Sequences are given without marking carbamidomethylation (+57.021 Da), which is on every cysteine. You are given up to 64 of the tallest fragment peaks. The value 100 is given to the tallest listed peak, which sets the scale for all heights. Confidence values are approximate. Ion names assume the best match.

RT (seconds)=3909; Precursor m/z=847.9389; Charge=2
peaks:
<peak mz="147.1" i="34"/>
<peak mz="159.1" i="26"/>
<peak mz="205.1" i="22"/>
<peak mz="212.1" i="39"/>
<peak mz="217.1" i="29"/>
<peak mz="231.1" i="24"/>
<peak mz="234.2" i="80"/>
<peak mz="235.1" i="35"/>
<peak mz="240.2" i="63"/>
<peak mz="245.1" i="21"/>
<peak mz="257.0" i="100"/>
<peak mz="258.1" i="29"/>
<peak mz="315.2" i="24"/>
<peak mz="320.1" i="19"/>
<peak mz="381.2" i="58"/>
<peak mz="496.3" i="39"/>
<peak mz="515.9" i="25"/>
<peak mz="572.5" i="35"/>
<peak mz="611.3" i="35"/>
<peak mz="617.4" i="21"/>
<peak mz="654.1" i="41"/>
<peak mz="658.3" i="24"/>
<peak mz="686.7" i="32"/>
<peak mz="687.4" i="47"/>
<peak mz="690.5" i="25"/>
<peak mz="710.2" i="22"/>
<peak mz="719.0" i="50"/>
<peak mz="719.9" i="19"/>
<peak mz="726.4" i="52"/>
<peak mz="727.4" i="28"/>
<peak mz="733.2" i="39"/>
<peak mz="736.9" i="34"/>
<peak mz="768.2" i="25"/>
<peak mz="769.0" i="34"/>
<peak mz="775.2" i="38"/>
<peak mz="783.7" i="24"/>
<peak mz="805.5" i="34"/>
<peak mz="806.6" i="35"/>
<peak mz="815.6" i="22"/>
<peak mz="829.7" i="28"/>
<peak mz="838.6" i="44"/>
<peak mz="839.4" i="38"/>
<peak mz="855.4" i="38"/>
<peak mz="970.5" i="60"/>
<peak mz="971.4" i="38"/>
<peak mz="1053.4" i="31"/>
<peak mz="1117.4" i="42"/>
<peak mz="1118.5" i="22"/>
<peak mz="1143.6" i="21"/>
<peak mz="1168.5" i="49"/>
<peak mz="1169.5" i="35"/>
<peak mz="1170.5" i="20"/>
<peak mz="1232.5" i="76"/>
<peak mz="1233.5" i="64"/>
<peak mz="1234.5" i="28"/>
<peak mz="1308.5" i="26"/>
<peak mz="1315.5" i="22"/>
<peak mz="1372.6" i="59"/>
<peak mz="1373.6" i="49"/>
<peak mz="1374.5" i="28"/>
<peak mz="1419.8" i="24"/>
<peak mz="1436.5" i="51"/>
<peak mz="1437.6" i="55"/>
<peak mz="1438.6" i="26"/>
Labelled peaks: no assignments
Candidate sequences: none found

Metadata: Sample details: material: plasma extracellular vesicles. Proteins were cut into peptides with trypsin. Spectra were acquired by HCD fragmentation; the instrument was Orbitrap Fusion Lumos. Fragment tolerance: 0.5 m/z.